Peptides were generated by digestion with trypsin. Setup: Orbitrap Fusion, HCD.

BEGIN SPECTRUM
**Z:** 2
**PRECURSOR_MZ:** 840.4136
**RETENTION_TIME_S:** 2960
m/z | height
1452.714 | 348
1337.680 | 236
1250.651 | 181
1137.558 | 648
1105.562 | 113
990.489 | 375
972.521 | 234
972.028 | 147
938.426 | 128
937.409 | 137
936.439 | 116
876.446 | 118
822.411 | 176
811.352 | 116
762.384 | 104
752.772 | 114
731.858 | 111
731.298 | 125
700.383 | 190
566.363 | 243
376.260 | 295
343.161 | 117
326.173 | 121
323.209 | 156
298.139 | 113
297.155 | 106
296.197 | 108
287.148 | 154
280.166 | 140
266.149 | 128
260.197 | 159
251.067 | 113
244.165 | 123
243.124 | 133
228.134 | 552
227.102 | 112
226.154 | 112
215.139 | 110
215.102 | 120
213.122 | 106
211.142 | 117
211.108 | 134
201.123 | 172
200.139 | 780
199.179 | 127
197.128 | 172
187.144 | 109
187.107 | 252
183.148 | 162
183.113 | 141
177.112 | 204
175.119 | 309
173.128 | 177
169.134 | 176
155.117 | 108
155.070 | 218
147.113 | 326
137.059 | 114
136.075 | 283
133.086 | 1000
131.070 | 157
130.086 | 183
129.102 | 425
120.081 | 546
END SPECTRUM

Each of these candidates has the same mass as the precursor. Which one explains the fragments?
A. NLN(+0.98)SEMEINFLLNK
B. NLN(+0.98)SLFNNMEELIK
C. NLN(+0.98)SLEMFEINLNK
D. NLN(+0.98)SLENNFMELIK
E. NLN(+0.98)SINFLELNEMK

B

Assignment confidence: 99%
Peak labels: 120.081 [Imm-F], 129.102 [y1-H2O], 130.086 [y1-NH3], 147.113 [y1], 200.139 [a2], 211.108 [b2-NH3], 228.134 [b2], 260.197 [y2], 343.161 [b3], 876.446 [y7], 990.489 [y8], 1137.558 [y9], 1250.651 [y10], 1337.680 [y11], 1452.714 [y12]